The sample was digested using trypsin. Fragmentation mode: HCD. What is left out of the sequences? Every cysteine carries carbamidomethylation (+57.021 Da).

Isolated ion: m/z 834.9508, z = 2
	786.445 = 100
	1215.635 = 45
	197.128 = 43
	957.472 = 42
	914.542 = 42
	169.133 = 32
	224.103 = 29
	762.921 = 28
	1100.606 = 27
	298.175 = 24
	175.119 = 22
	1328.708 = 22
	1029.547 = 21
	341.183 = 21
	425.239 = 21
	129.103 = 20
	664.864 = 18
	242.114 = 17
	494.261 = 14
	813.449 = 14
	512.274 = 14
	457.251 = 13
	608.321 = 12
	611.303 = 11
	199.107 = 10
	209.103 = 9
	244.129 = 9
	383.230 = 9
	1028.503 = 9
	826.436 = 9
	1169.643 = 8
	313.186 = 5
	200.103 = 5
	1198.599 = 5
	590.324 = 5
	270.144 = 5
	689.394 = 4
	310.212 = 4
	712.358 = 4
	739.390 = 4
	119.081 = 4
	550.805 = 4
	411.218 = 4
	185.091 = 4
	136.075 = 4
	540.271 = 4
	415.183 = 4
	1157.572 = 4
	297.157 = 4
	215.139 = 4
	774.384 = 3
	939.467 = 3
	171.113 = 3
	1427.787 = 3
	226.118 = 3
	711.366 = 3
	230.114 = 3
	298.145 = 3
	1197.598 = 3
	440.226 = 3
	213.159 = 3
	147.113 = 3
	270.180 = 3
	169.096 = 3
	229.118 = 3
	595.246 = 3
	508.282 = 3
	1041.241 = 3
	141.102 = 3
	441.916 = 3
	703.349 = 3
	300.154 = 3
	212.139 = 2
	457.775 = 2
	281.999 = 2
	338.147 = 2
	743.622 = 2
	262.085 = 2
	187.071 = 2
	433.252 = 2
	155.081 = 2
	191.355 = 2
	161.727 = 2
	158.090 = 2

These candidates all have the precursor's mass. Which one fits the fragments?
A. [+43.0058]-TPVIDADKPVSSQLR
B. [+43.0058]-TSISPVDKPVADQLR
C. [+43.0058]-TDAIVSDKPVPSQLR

Best fit: A

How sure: 99%
Peak identities: 175.119 is y1, 590.324 is y5, 689.394 is y6, 786.445 is y7, 914.542 is y8, 457.775 is y8++, 1100.606 is y10, 550.805 is y10++, 1215.635 is y11, 608.321 is y11++, 1328.708 is y12, 664.864 is y12++, 1427.787 is y13, 762.921 is y14++, 242.114 is b2, 341.183 is b3, 158.090 is y1-NH3, 1198.599 is y11-NH3, 224.103 is b2-H2O, 313.186 is a3, 826.436 is p-NH3++, 169.133 is PV-CO internal, 187.071 is DA internal, 197.128 is PV internal, 213.159 is VI internal, 229.118 is ID internal, 244.129 is DK internal, 300.154 is IDA internal, 310.212 is PVI internal, 415.183 is IDAD internal, 425.239 is PVID internal, 611.303 is PVIDAD internal